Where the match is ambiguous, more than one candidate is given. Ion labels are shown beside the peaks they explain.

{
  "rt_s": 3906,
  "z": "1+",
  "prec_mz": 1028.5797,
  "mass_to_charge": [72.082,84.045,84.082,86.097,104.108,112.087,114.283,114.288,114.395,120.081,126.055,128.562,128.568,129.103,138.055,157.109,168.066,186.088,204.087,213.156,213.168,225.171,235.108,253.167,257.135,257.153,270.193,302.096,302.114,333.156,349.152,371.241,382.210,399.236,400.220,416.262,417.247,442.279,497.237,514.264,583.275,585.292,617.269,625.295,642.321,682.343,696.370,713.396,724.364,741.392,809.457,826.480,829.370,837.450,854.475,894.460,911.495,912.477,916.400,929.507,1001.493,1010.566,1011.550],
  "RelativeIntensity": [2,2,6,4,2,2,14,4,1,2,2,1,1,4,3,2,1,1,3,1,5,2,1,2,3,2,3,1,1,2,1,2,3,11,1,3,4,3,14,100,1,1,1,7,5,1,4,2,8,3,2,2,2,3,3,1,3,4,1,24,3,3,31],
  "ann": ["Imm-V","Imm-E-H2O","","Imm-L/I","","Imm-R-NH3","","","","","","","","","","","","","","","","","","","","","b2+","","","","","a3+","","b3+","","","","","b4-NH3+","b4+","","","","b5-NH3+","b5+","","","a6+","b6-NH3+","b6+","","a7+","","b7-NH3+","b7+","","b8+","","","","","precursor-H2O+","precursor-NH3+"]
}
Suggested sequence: RLEDQVIGV (0.99)
PTMs: none
Chemical formula: C44H77N13O15
Mass error: +6.0 ppm
Cleavages seen: 7 of 8
Protein match: Glutamine and serine-rich protein 1 (QSER1, Q2KHR3)
Location: 616-624

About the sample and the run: This one is from Homo sapiens. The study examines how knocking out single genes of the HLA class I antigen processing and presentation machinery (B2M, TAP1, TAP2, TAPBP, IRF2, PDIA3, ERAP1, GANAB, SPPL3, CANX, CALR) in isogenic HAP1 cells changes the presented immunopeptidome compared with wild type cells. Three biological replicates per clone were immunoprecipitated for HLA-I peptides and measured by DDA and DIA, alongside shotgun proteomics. Conditions of this sample: strain: HAP1; material: cultured cells; extract: HLA class I immunopeptides (W6/32 immunoprecipitation). These peptides were analyzed without prior protease digestion. The measurements used Q Exactive HF as the mass spectrometer and HCD for fragmentation.